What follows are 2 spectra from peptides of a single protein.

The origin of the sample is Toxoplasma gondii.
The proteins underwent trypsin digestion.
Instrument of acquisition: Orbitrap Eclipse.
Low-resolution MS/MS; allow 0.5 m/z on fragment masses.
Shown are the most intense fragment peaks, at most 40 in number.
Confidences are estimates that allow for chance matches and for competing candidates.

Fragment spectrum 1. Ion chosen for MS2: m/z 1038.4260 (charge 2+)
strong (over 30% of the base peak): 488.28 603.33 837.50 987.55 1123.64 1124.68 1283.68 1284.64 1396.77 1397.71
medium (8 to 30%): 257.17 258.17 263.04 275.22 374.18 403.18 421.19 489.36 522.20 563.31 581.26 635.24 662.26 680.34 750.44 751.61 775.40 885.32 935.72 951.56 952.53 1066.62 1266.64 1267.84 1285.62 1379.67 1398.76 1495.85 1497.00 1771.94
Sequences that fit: {"GTM[+15.9949]DC[+57.0215]VLC[+57.0215]GDNSFDNVQK": 0.99}
Labelled peaks: y2-H2O 257.17, y2-NH3 258.17, y2 275.22, y3 374.18, b4-H2O 403.18, b4 421.19, y4 488.28, y4 M+1 489.36, b5-H2O 563.31, b5 581.26, y5 603.33, b6-H2O 662.26, b6 680.34, y6 750.44, b7-H2O 775.40, y7 837.50, y8 951.56, y8 M+1 952.53, y9 1066.62, y10 1123.64, y10 M+1 1124.68, y11-NH3 1266.64, y11 1283.68, y11 M+1 1284.64, y12-NH3 1379.67, y12 1396.77, y12 M+1 1397.71, y13 1495.85, y13 M+1 1497.00

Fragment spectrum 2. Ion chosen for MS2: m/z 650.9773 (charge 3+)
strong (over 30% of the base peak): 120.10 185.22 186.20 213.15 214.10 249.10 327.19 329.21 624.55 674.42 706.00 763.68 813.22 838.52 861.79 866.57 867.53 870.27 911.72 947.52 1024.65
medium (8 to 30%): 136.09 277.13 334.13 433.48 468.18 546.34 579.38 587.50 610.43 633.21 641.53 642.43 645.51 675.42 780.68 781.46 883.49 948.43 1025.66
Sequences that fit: {"IVNVDYSNVC[+57.0215]ISHM[+15.9949]QR": 0.99}
Labelled peaks: imm Y 136.09, a2 185.22, b2 213.15, b3 327.19, y4 587.50, y10 2+ 624.55, y5 674.42, y5 M+1 675.42, y11 2+ 706.00, y12 2+ 763.68, y13 2+ 813.22, y14 2+ 870.27, y7 947.52, y7 M+1 948.43

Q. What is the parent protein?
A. Methyltransferase, putative (TGME49_310070, A0A125YVY6).

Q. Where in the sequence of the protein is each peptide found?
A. IVNVDYSNVCISHMQR (67-82), GTMDCVLCGDNSFDNVQK (115-132).

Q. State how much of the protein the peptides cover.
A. Coverage 15% (34/224 residues).